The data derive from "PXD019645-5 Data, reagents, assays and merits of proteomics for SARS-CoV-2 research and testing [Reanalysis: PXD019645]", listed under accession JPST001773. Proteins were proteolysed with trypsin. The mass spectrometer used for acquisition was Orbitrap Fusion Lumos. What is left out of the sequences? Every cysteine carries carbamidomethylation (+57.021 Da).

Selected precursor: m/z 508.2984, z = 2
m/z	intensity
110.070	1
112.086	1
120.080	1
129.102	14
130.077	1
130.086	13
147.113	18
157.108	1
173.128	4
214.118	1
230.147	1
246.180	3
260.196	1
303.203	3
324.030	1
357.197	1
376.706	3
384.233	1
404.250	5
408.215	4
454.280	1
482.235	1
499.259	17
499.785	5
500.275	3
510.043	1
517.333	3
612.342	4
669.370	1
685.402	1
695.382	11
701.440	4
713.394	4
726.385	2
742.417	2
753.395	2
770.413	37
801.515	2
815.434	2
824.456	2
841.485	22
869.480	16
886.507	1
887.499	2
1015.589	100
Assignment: RNLDITGVK
Confidence: very high, 99%
Close rivals: none found
Precursor mass error: +0.1 ppm
Share of listed intensity explained: 87%
Bond coverage: 6 of 8
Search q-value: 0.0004
Neutral mass: 1014.582 Da
Order not shown by the fragments: R1-L3
Identified fragments:
1015.589	prec
770.413	b7
841.485	y8-H2O
147.113	y1
499.259	b4
869.480	b8
129.102	y1-H2O
130.086	y1-NH3
695.382	b6-H2O
404.250	y4
499.785	prec-NH3 2+
612.342	b5
713.394	b6
376.706	b7-H2O 2+
517.333	y5
303.203	y3
246.180	y2
753.395	b7-NH3
742.417	a7
482.235	b4-NH3
357.197	b6 2+
384.233	b3
112.086	Imm-R-NH3